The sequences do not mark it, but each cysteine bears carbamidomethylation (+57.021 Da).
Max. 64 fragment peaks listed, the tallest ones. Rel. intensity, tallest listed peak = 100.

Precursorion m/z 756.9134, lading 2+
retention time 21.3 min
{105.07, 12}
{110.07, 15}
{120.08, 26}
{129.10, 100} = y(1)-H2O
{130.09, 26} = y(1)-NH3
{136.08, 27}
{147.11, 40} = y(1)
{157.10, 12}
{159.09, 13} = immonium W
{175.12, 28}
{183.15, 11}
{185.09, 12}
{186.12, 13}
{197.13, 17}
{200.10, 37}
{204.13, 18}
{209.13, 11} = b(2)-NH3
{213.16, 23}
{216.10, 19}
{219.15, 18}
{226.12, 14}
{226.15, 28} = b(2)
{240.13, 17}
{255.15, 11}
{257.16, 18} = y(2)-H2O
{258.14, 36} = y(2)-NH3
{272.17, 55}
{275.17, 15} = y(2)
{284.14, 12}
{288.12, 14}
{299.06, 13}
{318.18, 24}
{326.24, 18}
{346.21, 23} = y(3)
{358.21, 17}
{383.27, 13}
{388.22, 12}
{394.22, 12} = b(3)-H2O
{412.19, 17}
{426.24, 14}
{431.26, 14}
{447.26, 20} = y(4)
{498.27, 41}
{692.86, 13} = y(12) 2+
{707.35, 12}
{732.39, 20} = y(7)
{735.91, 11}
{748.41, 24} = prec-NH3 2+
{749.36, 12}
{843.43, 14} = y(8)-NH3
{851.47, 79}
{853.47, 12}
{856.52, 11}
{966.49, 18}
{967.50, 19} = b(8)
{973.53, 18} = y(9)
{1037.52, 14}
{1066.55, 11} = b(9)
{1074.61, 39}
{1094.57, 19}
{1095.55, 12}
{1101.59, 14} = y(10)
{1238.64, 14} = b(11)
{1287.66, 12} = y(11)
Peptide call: KPWQLQGEVTAQK
Match confidence: 99%
Next best: none found
Formula: C68H109N19O20
Monoisotopic mass: 1511.8096 Da
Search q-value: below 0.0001
Source protein: U3 small nucleolar ribonucleoprotein protein MPP10 (MPHOSPH10, O00566)
Residues: 382-394
Organism: Homo sapiens
Neutral mass: 1511.812 Da
Order not shown by the fragments: L5-Q6, G7-E8

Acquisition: Derived from Homo sapiens. Experimental condition: strain: HEK293T; material: cells; treatment: paclitaxel (mitotic arrest); time: mitosis; medium: DMEM with 10% fetal bovine serum; extract: anti-FLAG immunoprecipitation, in-gel digest. Enzymatic digestion was performed using trypsin. Acquired on Q Exactive HF with HCD.